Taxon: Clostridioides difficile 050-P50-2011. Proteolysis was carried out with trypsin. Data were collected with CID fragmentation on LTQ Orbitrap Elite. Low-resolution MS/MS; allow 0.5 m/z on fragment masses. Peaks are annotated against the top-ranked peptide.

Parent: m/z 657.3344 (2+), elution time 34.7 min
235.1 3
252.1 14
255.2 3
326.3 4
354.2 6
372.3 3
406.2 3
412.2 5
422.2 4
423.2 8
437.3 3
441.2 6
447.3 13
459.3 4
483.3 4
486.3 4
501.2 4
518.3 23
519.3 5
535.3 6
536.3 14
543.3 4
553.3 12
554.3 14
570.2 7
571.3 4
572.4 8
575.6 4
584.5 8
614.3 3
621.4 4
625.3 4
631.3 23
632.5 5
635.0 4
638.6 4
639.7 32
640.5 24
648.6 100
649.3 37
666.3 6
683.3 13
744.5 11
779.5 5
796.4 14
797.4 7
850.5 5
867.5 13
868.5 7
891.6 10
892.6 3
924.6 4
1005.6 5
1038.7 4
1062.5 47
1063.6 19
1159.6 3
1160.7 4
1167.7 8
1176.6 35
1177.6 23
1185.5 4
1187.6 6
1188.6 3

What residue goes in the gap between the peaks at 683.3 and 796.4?
The distance between the peaks is 113.1, which fits the residue mass of leucine or isoleucine (L/I), 113.1.

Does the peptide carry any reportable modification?
No, none.

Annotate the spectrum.
235.1	b2-NH3
252.1	b2
372.3	y3-H2O
406.2	b4-NH3
423.2	b4
447.3	y4
501.2	y5-NH3
518.3	y5
519.3	y5+i
553.3	b5-NH3
570.2	b5
614.3	y6-NH3
631.3	y6
632.5	y6+i
648.6	parent-H2O(2+)
649.3	parent-NH3(2+)
666.3	b6-NH3
683.3	b6
744.5	y7
796.4	b7
797.4	b7+i
850.5	b8-NH3
867.5	b8
868.5	b8+i
891.6	y8
892.6	y8+i
1005.6	y9
1062.5	y10
1063.6	y10+i
1159.6	y11-NH3
1167.7	b11
1176.6	y11
1177.6	y11+i

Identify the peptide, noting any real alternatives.
HNGNFILAGNEK, probability 99%

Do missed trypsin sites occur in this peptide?
Missed cleavages: none.

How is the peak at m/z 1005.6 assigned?
Identity of m/z 1005.6: y9 - the last 9 residues (NFILAGNEK), charge 1+.

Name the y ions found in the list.
y4, y5, y6, y7, y8, y9, y10 and y11.